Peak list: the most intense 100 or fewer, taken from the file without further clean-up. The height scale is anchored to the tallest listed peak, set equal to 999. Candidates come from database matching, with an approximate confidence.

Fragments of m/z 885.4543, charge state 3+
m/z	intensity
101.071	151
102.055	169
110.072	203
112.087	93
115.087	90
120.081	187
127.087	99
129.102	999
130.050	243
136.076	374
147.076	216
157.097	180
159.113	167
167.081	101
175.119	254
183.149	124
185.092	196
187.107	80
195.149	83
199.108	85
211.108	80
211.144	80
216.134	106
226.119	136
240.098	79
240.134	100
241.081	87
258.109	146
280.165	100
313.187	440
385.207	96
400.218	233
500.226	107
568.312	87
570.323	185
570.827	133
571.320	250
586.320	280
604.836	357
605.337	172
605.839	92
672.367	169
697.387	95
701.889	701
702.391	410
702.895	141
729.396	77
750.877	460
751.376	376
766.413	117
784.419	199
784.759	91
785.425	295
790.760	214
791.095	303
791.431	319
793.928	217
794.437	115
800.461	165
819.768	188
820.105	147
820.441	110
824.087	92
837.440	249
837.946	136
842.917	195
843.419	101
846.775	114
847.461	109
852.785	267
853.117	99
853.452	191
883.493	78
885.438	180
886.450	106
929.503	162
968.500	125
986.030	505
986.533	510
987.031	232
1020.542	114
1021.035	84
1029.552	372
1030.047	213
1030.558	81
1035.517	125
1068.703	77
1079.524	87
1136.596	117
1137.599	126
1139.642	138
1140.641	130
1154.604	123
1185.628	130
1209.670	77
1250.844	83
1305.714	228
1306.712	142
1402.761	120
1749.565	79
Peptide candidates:
  VSPSKSPSLSPSPPS[Phospho]PLEKTPLGER - 99%
Formula: C113H189N30O41P
Matched intensity: 59%
Organism: Homo sapiens
Precursor neutral mass: 2653.341 Da
Order not shown by the fragments: V1-S2, P3-S6, P7-L9, P11-S12, P13-S15, P16-L17, P21-E24
Fragment ions:
imm. E: 102.055
imm. R-NH3: 112.087
int SP-CO: 157.097
a2: 159.113
int SP-H2O: 167.081
y1: 175.119
int PL-CO: 183.149
int SP: 185.092
b2: 187.107
int TP: 199.108
int PL: 211.144
int SK: 216.134
int PSK: 313.187
int SPSL: 385.207
int SPSK: 400.218
b6-H2O: 568.312
y10 2+: 570.323
y10 2+ M+1: 570.827
y5: 571.320
b6: 586.320
y11-H3PO4 2+: 604.836
y11-H3PO4 2+ M+1: 605.337
y11-H3PO4 2+ M+2: 605.839
y6: 672.367
y13-H3PO4 2+: 701.889
y13-H3PO4 2+ M+1: 702.391
y13-H3PO4 2+ M+2: 702.895
y13 2+: 750.877
y13 2+ M+1: 751.376
y15-H3PO4 2+: 793.928
y15-H3PO4 2+ M+1: 794.437
y7: 800.461
y16-H3PO4 2+: 837.440
y16-H3PO4 2+ M+1: 837.946
y15 2+: 842.917
y15 2+ M+1: 843.419
b9: 883.493
y8: 929.503
y19-H3PO4 2+: 986.030
y19-H3PO4 2+ M+1: 986.533
y19-H3PO4 2+ M+2: 987.031
y20-H3PO4 2+: 1029.552
y20-H3PO4 2+ M+1: 1030.047
y20-H3PO4 2+ M+2: 1030.558
b12-H2O: 1136.596
b12-H2O M+1: 1137.599
y10: 1139.642
y10 M+1: 1140.641
b12: 1154.604
y23-H3PO4 2+: 1185.628
y12-H3PO4: 1305.714
y12-H3PO4 M+1: 1306.712
y13-H3PO4: 1402.761

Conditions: The biological source of the sample is Homo sapiens. Sample conditions: material: cultured cells (cell line). The mass spectrometer used for acquisition was Q Exactive HF.